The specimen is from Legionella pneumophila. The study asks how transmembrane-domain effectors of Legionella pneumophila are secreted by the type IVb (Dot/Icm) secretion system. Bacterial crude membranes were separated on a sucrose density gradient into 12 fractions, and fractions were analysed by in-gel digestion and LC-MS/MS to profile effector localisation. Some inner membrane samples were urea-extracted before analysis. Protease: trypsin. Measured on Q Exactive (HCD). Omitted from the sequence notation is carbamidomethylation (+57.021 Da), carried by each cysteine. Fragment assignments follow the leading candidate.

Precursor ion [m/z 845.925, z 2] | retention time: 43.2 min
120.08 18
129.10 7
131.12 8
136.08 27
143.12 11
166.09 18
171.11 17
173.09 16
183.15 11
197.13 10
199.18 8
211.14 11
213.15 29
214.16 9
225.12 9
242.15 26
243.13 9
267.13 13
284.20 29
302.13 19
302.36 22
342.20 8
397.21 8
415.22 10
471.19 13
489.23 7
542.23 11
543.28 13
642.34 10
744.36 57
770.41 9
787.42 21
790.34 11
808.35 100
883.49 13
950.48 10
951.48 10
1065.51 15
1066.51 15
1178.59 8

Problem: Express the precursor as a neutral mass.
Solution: Computed: 1689.835 Da. Method: (m/z − 1.00728) × 2.

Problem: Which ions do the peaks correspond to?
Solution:
m/z 166.09: y1 +F
m/z 267.13: y2 +T
m/z 808.35: y7
m/z 173.09: b2 +TA
m/z 302.13: b3 +E
m/z 415.22: b4 +I
m/z 543.28: b5 +Q
m/z 642.34: b6 +V
m/z 770.41: b7 +Q
m/z 883.49: b8 +L
m/z 744.36: y7-CH4SO
m/z 790.34: y7-H2O
m/z 397.21: b4-H2O
m/z 471.19: internal PPEM[Oxidation]
m/z 542.23: internal PPEM[Oxidation]A
m/z 120.08: imm(F)

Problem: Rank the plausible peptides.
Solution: {"TAEIQVQLPPEM[Oxidation]ATF": "99%"}

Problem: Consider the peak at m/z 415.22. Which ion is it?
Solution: m/z 415.22 is b4: the first 4 residues (TAEI), charge 1+.

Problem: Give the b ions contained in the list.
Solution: b2, b3, b4, b5, b6, b7 and b8.